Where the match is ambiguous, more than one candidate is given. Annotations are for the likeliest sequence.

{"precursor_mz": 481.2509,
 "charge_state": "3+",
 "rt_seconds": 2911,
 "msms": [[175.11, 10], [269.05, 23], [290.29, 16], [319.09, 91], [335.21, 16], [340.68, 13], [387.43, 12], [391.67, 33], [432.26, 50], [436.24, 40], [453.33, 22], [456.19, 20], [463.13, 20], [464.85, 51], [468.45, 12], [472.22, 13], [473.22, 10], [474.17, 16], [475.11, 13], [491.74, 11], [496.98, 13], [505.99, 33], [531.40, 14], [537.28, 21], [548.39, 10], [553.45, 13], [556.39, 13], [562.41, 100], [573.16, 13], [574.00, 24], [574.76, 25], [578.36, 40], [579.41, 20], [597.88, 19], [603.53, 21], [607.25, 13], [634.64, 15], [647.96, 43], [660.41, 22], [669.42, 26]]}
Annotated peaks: 175.11 y1, 269.05 b2, 290.29 y5²⁺, 319.09 y3, 340.68 y6²⁺, 432.26 y4, 505.99 b8²⁺, 553.45 b9-H2O²⁺, 562.41 b9²⁺, 634.64 b11²⁺
Shortlist:
  MHPLPWTFLGSR (0.99)
Monoisotopic mass: 1440.7336 Da
Error: -1.9 ppm
Cleavages seen: 6 of 11
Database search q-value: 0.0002
Protein: G domain-containing protein (Tb09.211.3900, Q38DB9)
Species: Trypanosoma brucei
Measured neutral mass: 1440.731 Da
Residues whose order the peaks leave open: M1-H2, P3-W6, G10-S11

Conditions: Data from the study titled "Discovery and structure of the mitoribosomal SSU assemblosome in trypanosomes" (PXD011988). Taxon: Trypanosoma brucei brucei TREU927. Sample conditions: strain: TREU927; material: affinity-purified mitoribosomal small subunit assembly intermediate. Cleavage enzyme: trypsin. Run on LTQ Orbitrap Elite. The fragment scans are low resolution (about ±0.5 m/z).